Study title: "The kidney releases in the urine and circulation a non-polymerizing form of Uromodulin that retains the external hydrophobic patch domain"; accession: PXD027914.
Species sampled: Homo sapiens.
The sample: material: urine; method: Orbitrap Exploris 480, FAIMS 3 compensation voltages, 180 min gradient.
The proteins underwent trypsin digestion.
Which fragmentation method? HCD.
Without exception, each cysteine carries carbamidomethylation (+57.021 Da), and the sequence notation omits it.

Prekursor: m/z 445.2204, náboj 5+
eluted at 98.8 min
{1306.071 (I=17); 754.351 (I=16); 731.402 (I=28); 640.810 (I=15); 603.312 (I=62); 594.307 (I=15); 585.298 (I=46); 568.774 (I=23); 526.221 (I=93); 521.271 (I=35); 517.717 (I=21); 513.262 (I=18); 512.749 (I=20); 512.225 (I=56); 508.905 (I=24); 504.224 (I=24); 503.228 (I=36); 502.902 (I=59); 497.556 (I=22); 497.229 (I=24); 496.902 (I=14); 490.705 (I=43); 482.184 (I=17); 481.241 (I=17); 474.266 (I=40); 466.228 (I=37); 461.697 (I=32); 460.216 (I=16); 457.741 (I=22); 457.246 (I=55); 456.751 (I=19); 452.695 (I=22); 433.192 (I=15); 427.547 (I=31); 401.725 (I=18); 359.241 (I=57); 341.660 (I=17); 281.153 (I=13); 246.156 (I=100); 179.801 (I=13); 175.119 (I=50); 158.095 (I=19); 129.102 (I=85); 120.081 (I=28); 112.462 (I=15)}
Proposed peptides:
1. NKLNDLEDALQQAKEDLAR + a calcium ion in place of two protons (+37.947 Da) (site open) (probable, 90%)
Protein: Keratin, type II cytoskeletal 1 (KRT1, P04264)
Protein positions: 442-460
Peak annotations:
- y1+, 175.119
- y2+, 246.156
- y3+, 359.241
- y4+, 474.266
- y5+, 603.312
- y6+, 731.402
- y7++, 401.725
- y13+++, 508.905
- b5+, 585.298
- b7++, 433.192
- b8++, 490.705
- b9++, 526.221
- y1-NH3+, 158.095
- y4-NH3+, 457.246
- y8-H2O++, 456.751
- y9-NH3++, 521.271